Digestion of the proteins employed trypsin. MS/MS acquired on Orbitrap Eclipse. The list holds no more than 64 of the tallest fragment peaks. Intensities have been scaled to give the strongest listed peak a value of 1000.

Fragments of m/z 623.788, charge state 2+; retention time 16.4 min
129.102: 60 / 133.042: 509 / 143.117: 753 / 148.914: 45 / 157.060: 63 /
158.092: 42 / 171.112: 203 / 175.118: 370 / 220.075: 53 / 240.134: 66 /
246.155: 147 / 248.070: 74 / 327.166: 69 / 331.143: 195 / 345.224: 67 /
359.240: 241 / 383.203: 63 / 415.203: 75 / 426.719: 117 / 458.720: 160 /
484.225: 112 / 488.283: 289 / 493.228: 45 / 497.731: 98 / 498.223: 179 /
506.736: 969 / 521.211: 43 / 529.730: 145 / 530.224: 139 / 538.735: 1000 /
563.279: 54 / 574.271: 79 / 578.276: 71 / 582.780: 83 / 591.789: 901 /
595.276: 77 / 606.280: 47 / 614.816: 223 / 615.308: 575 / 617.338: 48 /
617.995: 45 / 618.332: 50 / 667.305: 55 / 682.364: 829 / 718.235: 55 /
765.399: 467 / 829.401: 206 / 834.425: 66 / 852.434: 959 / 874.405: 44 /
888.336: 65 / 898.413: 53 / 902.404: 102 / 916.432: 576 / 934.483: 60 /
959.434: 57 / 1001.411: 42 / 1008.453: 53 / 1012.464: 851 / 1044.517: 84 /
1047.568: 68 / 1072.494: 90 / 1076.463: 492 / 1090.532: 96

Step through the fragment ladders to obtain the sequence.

The precursor m/z of 623.788 at charge 2+ translates to a neutral mass of 1245.561 Da.

y ions in order from the C-terminus, measured from water plus a proton (19.018):
y1 175.118: +156.100 = R
y2 246.155: +71.037 = A
y3 359.240: +113.085 = L/I
y4 488.283: +129.043 = E
y6 682.364: +194.081 = maybe G + H; order not shown
y7 829.401: +147.037 = M(+15.99)
y8 916.432: +87.031 = S
y9 1076.463: +160.031 = C(+57.02)
What is left from the last y ion to MH+: 170.11 = maybe A + V, or G + L/I; order not shown

The b series is read from the N-terminus and starts from a proton (1.007):
b2 171.112: +170.105 = maybe A + V, or G + L/I; order not shown
b3 331.143: +160.031 = C(+57.02)
b ion 888.336: +557.193 = a gap of unknown composition
b ion 1001.411: +113.075 = L/I
From: last b ion; to: whole peptide (MH+ - H2O); difference: 227.15 = maybe A + R, or K + V; order not shown

These singly charged ions give only part of the sequence: (170.105 Da)C[Carbamidomethyl]SM[Oxidation](194.081 Da)ELAR. Leu and Ile weigh the same, so both are written L.

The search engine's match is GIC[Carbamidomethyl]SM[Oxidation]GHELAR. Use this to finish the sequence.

Gap 170.105 -> GI (170.106)
Gap 194.081 -> GH (194.080)
The peptide's calculated mass is 1245.559 Da.

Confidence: 99%
Fragment annotation: 538.74: y9++, 506.74: y9-CH4SO++, 852.43: y8-CH4SO, 591.79: precursor-CH4SO++, 1012.46: y9-CH4SO, 682.36: y6, 143.12: a2, 916.43: y8, 133.04: immonium C(cam), 1076.46: y9, 765.40: y7-CH4SO, 175.12: y1, 488.28: y4, 359.24: y3, 829.40: y7, 171.11: b2, 331.14: b3, 458.72: y8++, 246.16: y2, 529.73: y9-H2O++, 530.22: y9-NH3++, 426.72: y8-CH4SO++, 595.28: y10++, 415.20: y7++, 248.07: int C[Carbamidomethyl]S, 888.34: b8, 383.20: y7-CH4SO++, 563.28: y10-CH4SO++, 1008.45: b10-CH4SO, 898.41: y8-H2O, 220.08: int C[Carbamidomethyl]S-CO, 158.09: y1-NH3, 1001.41: b9